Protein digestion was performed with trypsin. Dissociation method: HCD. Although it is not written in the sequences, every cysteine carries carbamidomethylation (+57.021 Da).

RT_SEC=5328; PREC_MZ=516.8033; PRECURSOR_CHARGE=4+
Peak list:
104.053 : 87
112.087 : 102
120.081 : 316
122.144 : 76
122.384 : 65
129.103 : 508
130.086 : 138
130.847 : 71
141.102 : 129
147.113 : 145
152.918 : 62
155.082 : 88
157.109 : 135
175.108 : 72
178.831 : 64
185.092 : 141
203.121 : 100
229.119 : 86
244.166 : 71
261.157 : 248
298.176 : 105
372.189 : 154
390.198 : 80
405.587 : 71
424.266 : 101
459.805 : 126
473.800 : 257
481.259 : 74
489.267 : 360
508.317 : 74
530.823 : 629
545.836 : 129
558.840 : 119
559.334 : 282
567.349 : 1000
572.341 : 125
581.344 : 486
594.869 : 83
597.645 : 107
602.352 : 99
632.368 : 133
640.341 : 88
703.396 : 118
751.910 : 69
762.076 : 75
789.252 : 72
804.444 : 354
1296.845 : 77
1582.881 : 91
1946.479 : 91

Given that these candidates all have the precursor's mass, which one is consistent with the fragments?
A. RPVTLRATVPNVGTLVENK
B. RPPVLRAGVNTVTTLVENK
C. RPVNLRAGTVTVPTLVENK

B
Compare the matched b and y ions: 6 for A, 11 for B and 6 for C.

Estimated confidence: 99%
Marked peaks: 530.823 is b10++ | 129.103 is y1-H2O | 581.344 is b11++ | 489.267 is y4 | 804.444 is y7 | 473.800 is b9++ | 261.157 is y2 | 372.189 is y3-H2O | 147.113 is y1 | 130.086 is y1-NH3 | 572.341 is b11-H2O++ | 703.396 is y6 | 112.087 is R-NH3 immonium | 424.266 is b8++ | 602.352 is y5 | 390.198 is y3